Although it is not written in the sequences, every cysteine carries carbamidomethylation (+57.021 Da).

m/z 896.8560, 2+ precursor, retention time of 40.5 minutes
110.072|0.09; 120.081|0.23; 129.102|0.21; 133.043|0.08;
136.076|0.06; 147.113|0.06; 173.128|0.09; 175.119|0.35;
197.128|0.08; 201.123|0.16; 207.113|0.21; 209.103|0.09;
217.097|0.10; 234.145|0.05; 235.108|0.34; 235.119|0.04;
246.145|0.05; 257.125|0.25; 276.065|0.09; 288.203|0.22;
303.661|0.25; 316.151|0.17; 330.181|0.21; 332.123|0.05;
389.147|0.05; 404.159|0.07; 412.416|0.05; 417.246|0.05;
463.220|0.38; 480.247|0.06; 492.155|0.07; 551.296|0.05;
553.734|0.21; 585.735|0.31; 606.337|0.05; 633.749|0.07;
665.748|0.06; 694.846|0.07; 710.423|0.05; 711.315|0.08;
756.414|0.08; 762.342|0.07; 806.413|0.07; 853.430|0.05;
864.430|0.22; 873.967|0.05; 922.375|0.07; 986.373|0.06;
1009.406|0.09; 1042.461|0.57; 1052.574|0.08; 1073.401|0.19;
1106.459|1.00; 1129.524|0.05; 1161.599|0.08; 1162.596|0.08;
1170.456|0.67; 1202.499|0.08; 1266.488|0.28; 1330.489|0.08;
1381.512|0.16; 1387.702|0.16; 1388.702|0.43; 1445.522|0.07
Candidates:
#1 FSLDCPSCDM[+15.9949]M[+15.9949]ELR (very high)
Elemental formula: C71H113N19O27S4; Monoisotopic mass: 1791.6936 Da; Bond coverage: 10 of 13; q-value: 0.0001; Protein: Cell division cycle and apoptosis regulator protein 1 (CCAR1, Q8IX12); Order not shown by the fragments: F1-S2, C8-D9
Annotated peaks: imm(F) 120.081 | imm(C(cam)) 133.043 | y1 175.119 | a2 207.113 | b2-18 217.097 | b2 235.108 | y2 288.203 | int(SLD) 316.151 | b3-18 330.181 | int(LDC) 389.147 | y3 417.246 | b4 463.220 | y9-64^2 553.734 | y9^2 585.735 | y10-64^2 633.749 | y10^2 665.748 | y5 711.315 | y6-64 762.342 | y7-64 922.375 | y7 986.373 | y8-64 1009.406 | y8 1073.401 | y9-64 1106.459 | y9 1170.456 | y10-64 1266.488 | y10 1330.489 | y11-64 1381.512 | y11 1445.522

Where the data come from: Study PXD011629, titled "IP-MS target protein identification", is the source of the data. Digestion: trypsin. For these spectra the fragmentation method was HCD.